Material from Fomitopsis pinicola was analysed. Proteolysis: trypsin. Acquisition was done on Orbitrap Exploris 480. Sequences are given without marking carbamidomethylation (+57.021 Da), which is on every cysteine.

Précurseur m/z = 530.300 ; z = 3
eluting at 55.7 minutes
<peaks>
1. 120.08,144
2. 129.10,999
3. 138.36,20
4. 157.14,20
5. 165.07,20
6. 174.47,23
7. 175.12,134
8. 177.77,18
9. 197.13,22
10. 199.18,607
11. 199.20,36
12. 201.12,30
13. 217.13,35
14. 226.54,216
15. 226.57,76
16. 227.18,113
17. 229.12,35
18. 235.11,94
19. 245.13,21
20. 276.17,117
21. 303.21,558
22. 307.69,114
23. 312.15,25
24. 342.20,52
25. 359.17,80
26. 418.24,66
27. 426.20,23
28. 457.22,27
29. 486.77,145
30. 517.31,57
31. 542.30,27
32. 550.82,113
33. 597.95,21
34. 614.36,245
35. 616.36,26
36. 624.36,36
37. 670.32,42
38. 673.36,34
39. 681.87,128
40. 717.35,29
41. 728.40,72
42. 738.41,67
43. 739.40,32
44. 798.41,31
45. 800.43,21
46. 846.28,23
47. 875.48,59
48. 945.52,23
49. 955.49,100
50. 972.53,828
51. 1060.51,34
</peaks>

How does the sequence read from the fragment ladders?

The precursor appears at m/z 530.300 with charge 3+; its neutral mass is 1587.878 Da.

y series, C-terminal residue first, counted from water plus a proton (19.018):
y1 175.12: +156.10 = R
y2 303.21: +128.09 = K
y3 418.24: +115.03 = D
y4 517.31: +99.07 = V
y5 614.36: +97.05 = P
y6 728.40: +114.04 = N
y7 875.48: +147.08 = F
y8 972.53: +97.05 = P
Difference between MH+ and the last y ion: 616.36 = a stretch of undetermined residues

b ions read from the N-terminal end; the starting point is a proton (1.007):
b2 227.18: +226.17 = perhaps L/I + L/I
b3 342.20: +115.02 = D

Across the two ladders, b 342.20 to the complement of y 972.53: 275.16 = possibly F + K (order not shown)

Putting the steps together: (226.17 Da)D(275.16 Da)PFNPVDKR. This is not a full sequence.

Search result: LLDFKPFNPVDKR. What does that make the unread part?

226.17 = LL (calculated 226.168)
275.16 = FK (calculated 275.163)
Total: 1587.877 Da calculated, 1587.878 Da from the precursor.

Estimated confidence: high, 99%
Ions assigned: 175.12 y1 +R | 303.21 y2 +K | 418.24 y3 +D | 517.31 y4 +V | 614.36 y5 +P | 307.69 y5++ | 728.40 y6 +N | 875.48 y7 +F | 972.53 y8 +P | 486.77 y8++ | 550.82 y9++ +K | 624.36 y10++ +F | 681.87 y11++ +D | 738.41 y12++ +L | 227.18 b2 +LL | 342.20 b3 +D | 955.49 y8-NH3 | 542.30 y9-NH3++ | 199.18 a2 | 197.13 internal PV | 201.12 internal LD-CO | 217.13 internal PF-CO | 229.12 internal LD | 245.13 internal PF | 276.17 internal FK | 312.15 internal PVD | 359.17 internal PFN | 670.32 internal PFNPVD | 120.08 imm F